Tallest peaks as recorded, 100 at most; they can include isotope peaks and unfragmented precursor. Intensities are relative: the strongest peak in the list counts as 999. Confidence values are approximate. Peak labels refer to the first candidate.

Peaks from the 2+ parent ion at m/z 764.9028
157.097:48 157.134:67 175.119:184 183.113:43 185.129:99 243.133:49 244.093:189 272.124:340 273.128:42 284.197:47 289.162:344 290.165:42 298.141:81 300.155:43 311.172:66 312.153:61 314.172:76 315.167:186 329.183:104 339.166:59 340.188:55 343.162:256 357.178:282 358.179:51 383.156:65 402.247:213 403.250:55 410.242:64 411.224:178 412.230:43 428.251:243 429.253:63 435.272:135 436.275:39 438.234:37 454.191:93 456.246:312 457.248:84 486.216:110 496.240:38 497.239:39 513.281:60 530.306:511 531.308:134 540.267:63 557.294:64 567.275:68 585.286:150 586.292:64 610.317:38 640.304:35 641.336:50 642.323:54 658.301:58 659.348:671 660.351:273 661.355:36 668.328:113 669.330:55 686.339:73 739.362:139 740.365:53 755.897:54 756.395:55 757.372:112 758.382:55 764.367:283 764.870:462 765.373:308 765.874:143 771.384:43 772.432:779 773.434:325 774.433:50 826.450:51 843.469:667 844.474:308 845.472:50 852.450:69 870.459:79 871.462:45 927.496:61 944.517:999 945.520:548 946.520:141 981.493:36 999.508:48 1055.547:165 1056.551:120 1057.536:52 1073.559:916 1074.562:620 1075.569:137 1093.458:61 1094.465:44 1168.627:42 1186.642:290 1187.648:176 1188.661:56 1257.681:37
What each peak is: b2 (157.10) | internal AL-CO (157.13) | y1 (175.12) | internal AL (185.13) | internal LE (243.13) | internal GDA (244.09) | b3 (272.12) | b3 M+1 (273.13) | y2 (289.16) | y2 M+1 (290.17) | internal DAL (300.16) | internal ALE (314.17) | a4 (315.17) | b4 (343.16) | internal GDAL (357.18) | internal GDAL M+1 (358.18) | y3 (402.25) | y3 M+1 (403.25) | a5 (428.25) | a5 M+1 (429.25) | b5-H2O (438.23) | b5 (456.25) | b5 M+1 (457.25) | y4-NH3 (513.28) | y4 (530.31) | y4 M+1 (531.31) | a6 (557.29) | b6-H2O (567.28) | b6 (585.29) | b6 M+1 (586.29) | y5-H2O (641.34) | y5-NH3 (642.32) | y5 (659.35) | y5 M+1 (660.35) | y5 M+2 (661.36) | b7-H2O (668.33) | b7-H2O M+1 (669.33) | b7 (686.34) | b8-H2O (739.36) | b8-H2O M+1 (740.37) | prec-H2O++ (755.90) | prec-NH3++ (756.40) | b8 (757.37) | y6 (772.43) | y6 M+1 (773.43) | y6 M+2 (774.43) | y7-NH3 (826.45) | y7 (843.47) | y7 M+1 (844.47) | y7 M+2 (845.47) | b9-H2O (852.45) | b9 (870.46) | b9 M+1 (871.46) | y8-NH3 (927.50) | y8 (944.52) | y8 M+1 (945.52) | y8 M+2 (946.52) | b10-H2O (981.49) | b10 (999.51) | y9-H2O (1055.55) | y9-H2O M+1 (1056.55) | y9 (1073.56) | y9 M+1 (1074.56) | y9 M+2 (1075.57) | y10-H2O (1168.63) | y10 (1186.64) | y10 M+1 (1187.65) | y10 M+2 (1188.66) | y11 (1257.68)
Leading candidate: VGDALETALEQLNR
Reliability: confident, 99%
Formula: C64H109N19O24 | Cleavages seen: 12 of 13 | Source protein: Chondroitin sulfate glucuronyltransferase (CHPF2, Q9P2E5) | Precursor neutral mass: 1527.791 Da | Order not shown by the fragments: V1-G2

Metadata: The sample material stems from Homo sapiens. Method used for fragmentation: HCD.